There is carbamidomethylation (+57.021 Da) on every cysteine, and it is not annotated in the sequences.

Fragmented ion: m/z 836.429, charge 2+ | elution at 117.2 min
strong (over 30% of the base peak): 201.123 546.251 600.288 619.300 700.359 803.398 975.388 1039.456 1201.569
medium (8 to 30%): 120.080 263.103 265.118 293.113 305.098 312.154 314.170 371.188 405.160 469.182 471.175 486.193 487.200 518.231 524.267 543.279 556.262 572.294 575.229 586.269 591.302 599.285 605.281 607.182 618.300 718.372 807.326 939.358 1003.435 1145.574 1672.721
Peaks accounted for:
1201.569: y12
586.269: b5
201.123: a2
What it could be: {"EVLEDLGGSAPRSEGR": "45%"}

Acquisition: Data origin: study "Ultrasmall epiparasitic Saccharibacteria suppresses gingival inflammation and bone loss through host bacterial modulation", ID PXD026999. Taxon: Schaalia odontolytica. Conditions of this sample: material: cell wall; medium: brain heart infusion (BHI) broth; time: 24 h growth; extract: mutanolysin-released cell wall proteins. Protease used: trypsin. The spectra were recorded on Orbitrap Fusion.